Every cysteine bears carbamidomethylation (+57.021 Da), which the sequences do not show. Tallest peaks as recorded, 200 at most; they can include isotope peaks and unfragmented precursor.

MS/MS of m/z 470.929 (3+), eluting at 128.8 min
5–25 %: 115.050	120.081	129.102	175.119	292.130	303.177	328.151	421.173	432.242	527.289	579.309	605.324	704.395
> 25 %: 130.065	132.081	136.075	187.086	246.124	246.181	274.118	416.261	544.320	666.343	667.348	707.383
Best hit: KIESFVYQLQR (0.99)
Mods: none; Share of listed intensity explained: 37%; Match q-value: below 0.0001; Protein match: Flagellar brake protein YcgR (ycgR, Q88EQ6); Position in protein: 227-237; Protein's organism: Pseudomonas putida; Residues whose order the peaks leave open: K1-F5
Fragment assignments: 120.081 Imm-F, 136.075 Imm-Y, 175.119 y1, 303.177 y2, 416.261 y3, 527.289 y4-NH3, 544.320 y4, 605.324 b5, 704.395 b6, 707.383 y5

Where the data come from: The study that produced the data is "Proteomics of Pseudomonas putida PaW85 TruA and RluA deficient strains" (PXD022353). The origin of the sample is Pseudomonas putida KT2440. Protein digestion was performed with trypsin. Measurements were performed with LTQ Orbitrap XL as the instrument.